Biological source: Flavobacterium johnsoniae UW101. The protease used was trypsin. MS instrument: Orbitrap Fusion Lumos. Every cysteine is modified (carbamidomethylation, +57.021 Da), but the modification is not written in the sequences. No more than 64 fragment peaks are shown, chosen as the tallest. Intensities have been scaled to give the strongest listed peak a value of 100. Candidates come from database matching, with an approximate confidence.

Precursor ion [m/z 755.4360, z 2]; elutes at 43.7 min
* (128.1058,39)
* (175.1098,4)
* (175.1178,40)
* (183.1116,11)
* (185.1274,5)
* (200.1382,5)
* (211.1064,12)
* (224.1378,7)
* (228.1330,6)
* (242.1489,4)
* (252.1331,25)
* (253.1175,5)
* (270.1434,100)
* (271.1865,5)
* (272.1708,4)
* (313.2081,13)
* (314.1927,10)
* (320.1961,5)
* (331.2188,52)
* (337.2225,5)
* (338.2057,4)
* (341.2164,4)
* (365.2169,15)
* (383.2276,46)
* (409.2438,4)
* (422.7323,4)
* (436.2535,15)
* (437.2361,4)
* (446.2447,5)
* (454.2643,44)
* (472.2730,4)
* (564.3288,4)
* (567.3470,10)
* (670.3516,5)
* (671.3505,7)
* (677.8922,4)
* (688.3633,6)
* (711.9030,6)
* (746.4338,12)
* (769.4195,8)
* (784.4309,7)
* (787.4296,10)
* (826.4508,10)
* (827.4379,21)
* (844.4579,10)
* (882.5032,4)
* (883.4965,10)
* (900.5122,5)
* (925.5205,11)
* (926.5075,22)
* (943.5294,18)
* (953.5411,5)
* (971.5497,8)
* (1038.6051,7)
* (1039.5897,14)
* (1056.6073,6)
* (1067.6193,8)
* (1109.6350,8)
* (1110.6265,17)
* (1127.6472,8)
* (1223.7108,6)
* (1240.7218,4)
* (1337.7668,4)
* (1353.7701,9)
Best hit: [Acetyl]-INIAIVGVLEDRR
Conf.: high, 85%
Mods: acetylation on the N-terminus | Calculated mass: 1508.8675 Da | Source protein: Arginase (Fjoh_1852, A5FIU4) | Residues: 43-55 | Measured neutral mass: 1508.857 Da | Residues whose order the peaks leave open: L9-E10
Fragment annotation:
* (128.1058,39) a1
* (175.1098,4) unassigned
* (175.1178,40) y1
* (183.1116,11) unassigned
* (185.1274,5) internal IA
* (200.1382,5) internal NI-CO
* (211.1064,12) unassigned
* (224.1378,7) unassigned
* (228.1330,6) internal NI
* (242.1489,4) a2
* (252.1331,25) b2-H2O
* (253.1175,5) b2-NH3
* (270.1434,100) b2
* (271.1865,5) unassigned
* (272.1708,4) unassigned
* (313.2081,13) y2-H2O
* (314.1927,10) y2-NH3
* (320.1961,5) unassigned
* (331.2188,52) y2
* (337.2225,5) unassigned
* (338.2057,4) unassigned
* (341.2164,4) internal AIVG
* (365.2169,15) b3-H2O
* (383.2276,46) b3
* (409.2438,4) unassigned
* (422.7323,4) y7++
* (436.2535,15) b4-H2O
* (437.2361,4) b4-NH3
* (446.2447,5) y3
* (454.2643,44) b4
* (472.2730,4) y8++
* (564.3288,4) y10++
* (567.3470,10) b5
* (670.3516,5) y5-H2O
* (671.3505,7) y5-NH3
* (677.8922,4) y12++
* (688.3633,6) y5
* (711.9030,6) unassigned
* (746.4338,12) precursor-H2O++
* (769.4195,8) y6-H2O
* (784.4309,7) unassigned
* (787.4296,10) y6
* (826.4508,10) y7-H2O
* (827.4379,21) y7-NH3
* (844.4579,10) y7
* (882.5032,4) unassigned
* (883.4965,10) unassigned
* (900.5122,5) unassigned
* (925.5205,11) y8-H2O
* (926.5075,22) y8-NH3
* (943.5294,18) y8
* (953.5411,5) unassigned
* (971.5497,8) unassigned
* (1038.6051,7) y9-H2O
* (1039.5897,14) y9-NH3
* (1056.6073,6) y9
* (1067.6193,8) unassigned
* (1109.6350,8) y10-H2O
* (1110.6265,17) y10-NH3
* (1127.6472,8) y10
* (1223.7108,6) y11-NH3
* (1240.7218,4) y11
* (1337.7668,4) unassigned
* (1353.7701,9) unassigned